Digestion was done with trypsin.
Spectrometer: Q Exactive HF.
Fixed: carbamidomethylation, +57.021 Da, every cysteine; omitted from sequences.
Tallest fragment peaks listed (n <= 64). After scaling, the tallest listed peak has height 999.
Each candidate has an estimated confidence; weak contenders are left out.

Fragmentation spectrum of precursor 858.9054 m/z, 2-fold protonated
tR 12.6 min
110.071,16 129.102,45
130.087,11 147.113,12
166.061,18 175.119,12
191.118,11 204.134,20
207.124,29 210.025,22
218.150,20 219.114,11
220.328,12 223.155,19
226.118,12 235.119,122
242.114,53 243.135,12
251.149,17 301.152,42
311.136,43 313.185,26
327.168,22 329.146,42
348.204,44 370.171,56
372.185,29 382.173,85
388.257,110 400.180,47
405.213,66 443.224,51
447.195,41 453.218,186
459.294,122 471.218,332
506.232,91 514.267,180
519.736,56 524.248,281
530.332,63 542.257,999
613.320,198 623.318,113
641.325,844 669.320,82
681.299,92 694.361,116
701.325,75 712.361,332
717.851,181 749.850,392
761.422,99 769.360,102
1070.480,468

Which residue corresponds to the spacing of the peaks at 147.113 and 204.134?
The gap comes to 57.021. The residue that fits is glycine (G), residue mass 57.021.

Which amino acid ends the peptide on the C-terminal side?
Lysine, K.

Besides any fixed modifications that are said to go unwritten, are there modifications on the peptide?
Yes - oxidation on M10.

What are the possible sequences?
{"FAPHIQQVDM(ox)ESNGK": "99%"}

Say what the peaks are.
{"749.85": "y13++", "453.22": "b4", "717.85": "y13-CH4SO++", "694.36": "b6", "681.30": "y6", "701.33": "y12++", "405.21": "y4", "129.10": "y1-H2O", "301.15": "y3-NH3", "204.13": "y2", "110.07": "imm(H)", "147.11": "y1", "130.09": "y1-NH3", "219.11": "b2", "191.12": "a2"}

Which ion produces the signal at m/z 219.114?
The ion observed at m/z 219.114 is b2. It represents the first 2 residues (FA), charge 1+.

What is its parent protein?
Glucose-6-phosphate isomerase (PPAR00522_LOCUS15570, A0A7S0YIS7, Polytomella parva), residues 414 to 428; the same sequence is also encoded elsewhere (other genes: 1).